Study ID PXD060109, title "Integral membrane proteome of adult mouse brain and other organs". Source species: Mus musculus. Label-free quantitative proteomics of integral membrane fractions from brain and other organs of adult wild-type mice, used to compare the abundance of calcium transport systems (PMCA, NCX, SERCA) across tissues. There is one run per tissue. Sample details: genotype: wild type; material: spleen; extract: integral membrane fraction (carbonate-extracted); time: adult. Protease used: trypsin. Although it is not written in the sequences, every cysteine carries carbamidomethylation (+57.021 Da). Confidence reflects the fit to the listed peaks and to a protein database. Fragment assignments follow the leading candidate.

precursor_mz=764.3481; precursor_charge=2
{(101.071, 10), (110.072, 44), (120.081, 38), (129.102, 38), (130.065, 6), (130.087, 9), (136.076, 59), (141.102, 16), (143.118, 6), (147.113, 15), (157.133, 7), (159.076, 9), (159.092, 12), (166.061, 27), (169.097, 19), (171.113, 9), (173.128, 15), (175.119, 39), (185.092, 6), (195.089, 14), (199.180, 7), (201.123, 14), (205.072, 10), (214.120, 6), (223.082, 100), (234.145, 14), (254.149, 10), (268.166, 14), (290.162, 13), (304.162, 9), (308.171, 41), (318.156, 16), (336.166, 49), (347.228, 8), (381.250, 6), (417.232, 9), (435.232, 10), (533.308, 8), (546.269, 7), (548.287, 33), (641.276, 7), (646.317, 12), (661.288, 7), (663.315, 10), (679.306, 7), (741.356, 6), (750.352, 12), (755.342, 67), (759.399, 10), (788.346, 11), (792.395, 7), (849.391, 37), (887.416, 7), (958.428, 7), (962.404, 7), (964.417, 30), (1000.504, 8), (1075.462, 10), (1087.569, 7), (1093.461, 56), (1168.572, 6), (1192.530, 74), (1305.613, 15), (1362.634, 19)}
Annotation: H immonium (110.07), internal GI-28 (143.12), W immonium (159.09), b1 (166.06), internal GI (171.11), y1 (175.12), a2 (195.09), b2-18 (205.07), b2 (223.08), y2 (304.16), a3 (308.17), b3-18 (318.16), b3 (336.17), b4 (435.23), b5-18 (546.27), y4 (548.29), b6-18 (661.29), y5 (663.32), b6 (679.31), parent-18^2 (755.34), y6 (849.39), b8-18 (962.40), y7 (964.42), y8 (1093.46), y9 (1192.53), y10 (1305.61), y11 (1362.63)
Hits:
1. [Formyl]-HGIVEDWDLMER 0.90
Mods: formylation on the N-terminus
Explained intensity: 62%
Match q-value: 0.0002
Order not fixed by the main ion series: L9-M10